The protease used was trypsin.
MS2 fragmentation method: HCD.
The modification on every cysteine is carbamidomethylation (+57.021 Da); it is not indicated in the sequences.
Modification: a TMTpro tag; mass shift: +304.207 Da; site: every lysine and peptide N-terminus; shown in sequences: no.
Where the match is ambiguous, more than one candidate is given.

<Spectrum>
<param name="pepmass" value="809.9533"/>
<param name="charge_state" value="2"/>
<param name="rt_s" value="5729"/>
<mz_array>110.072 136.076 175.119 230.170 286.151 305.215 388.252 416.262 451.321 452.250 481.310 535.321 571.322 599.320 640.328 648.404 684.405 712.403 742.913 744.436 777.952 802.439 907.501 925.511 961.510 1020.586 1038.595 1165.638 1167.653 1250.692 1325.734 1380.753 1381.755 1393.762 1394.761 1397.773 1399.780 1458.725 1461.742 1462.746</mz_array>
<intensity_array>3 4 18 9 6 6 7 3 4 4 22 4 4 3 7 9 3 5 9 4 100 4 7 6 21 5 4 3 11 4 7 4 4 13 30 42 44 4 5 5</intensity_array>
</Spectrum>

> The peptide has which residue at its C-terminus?
Residue: arginine (R).

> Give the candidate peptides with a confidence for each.
M(ox)FLYNLTLQR (confident)

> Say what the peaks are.
immonium Y 136.076 | y1 175.119 | y2-NH3 286.151 | cleaved tag 305.215 | y3 416.262 | b1 452.250 | b2-CH4SO 535.321 | a2 571.322 | b2 599.320 | b3-CH4SO 648.404 | a3 684.405 | b3 712.403 | y6 744.436 | prec-CH4SO++ 777.952 | y7 907.501 | b5-CH4SO 925.511 | y8 1020.586 | b6-CH4SO 1038.595 | y9 1167.653